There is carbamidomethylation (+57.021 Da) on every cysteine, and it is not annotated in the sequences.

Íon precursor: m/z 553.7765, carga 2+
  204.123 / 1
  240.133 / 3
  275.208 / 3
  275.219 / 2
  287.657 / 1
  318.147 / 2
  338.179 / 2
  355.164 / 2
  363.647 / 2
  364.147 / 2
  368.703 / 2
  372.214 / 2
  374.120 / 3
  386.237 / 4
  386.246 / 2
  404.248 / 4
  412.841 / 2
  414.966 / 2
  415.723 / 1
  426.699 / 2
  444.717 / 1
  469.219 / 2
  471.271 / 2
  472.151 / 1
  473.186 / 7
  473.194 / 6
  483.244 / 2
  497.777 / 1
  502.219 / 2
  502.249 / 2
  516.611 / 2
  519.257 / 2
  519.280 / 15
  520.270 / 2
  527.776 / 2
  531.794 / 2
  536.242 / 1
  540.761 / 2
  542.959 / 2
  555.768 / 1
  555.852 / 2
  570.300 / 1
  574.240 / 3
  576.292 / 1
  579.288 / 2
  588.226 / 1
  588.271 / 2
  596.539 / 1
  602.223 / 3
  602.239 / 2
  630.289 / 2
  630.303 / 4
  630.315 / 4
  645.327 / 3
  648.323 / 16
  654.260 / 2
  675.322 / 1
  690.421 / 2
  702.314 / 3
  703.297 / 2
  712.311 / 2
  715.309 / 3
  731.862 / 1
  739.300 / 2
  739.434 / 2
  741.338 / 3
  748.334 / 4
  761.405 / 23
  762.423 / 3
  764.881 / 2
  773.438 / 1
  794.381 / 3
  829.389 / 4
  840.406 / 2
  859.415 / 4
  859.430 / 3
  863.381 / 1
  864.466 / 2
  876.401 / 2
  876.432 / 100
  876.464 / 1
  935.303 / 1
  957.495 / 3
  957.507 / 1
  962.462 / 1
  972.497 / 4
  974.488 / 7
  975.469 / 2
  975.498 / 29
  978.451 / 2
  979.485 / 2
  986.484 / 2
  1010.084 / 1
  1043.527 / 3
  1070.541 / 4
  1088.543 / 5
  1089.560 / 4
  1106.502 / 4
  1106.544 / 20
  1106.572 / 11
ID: MVDLEDEKK [99%]
Formula: C46H79N11O18S; Monoisotopic mass: 1105.5325 Da; Error: +5.3 ppm; Matched intensity: 55%; Source protein: DUF2007 domain-containing protein (D1631_10635, A0A3M7LET1); Residues: 53-61; Organism: Chryseobacterium nematophagum; Measured neutral mass: 1105.538 Da; Specificity: one end was not made by the enzyme; Stretches of unproven order: none
Peak annotations:
275.21: y2
318.15: a3
374.12: internal EDE
386.24: y3-H2O
404.25: y3
473.19: internal DLED
502.22: internal EDEK
502.25: y4-NH3
519.28: y4
588.27: b5
630.32: y5-H2O
648.32: y5
703.30: b6
761.41: y6
876.43: y7
957.50: y8-H2O
975.50: y8
1106.54: prec

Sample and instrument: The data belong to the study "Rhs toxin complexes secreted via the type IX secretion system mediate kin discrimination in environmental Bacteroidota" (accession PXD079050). The sample was sourced from Chryseobacterium nematophagum. Recorded for this sample: material: culture supernatant (secreted proteins); time: overnight culture; extract: TCA precipitation. Proteins were cut into peptides with trypsin. Acquisition instrument: timsTOF HT.